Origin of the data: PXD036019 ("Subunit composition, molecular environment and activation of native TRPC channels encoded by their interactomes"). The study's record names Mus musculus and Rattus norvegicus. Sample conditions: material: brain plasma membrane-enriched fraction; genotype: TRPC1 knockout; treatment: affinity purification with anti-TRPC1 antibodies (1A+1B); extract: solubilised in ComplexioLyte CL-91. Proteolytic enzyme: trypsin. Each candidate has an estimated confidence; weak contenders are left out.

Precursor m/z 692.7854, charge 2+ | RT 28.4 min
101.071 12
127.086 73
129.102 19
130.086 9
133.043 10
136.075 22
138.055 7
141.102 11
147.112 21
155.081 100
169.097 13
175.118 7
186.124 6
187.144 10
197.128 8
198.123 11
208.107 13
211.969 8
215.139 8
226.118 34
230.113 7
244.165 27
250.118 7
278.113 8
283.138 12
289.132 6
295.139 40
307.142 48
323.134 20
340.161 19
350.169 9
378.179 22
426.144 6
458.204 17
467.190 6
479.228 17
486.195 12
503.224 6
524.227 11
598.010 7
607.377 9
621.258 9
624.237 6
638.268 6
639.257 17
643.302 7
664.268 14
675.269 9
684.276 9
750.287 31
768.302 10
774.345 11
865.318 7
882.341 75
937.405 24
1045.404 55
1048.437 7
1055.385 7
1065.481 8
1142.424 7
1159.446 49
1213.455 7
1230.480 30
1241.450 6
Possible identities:
1) GPANYNT[Formyl]C[Carbamidomethyl]TAC[Carbamidomethyl]K - very likely
Modified residues: formylation on T7, carbamidomethylation on C8 and carbamidomethylation on C11
Error: +1.1 ppm
Explained intensity: 72%
Bonds covered: 11 of 11
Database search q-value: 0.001
Measured neutral mass: 1383.556 Da
Residues the ladder does not order: none
Identified fragments: a2 (127.086), y1-H2O (129.102), y1-NH3 (130.086), Imm-C(cam) (133.043), Imm-Y (136.075), PA-CO internal (141.102), y1 (147.112), b2 (155.081), PA internal (169.097), a3 (198.123), b3-H2O (208.107), b3 (226.118), NY-CO internal (250.118), NY internal (278.113), PAN internal (283.138), y2-H2O (289.132), y2 (307.142), b4-NH3 (323.134), b4 (340.161), y3 (378.179), y4 (479.228), b5-NH3 (486.195), b5 (503.224), y5 (639.257), y11 2+ (664.268), y6-H2O (750.287), y6 (768.302), y7-NH3 (865.318), y7 (882.341), y8 (1045.404), y9-NH3 (1142.424), y9 (1159.446), y10-NH3 (1213.455), y10 (1230.480)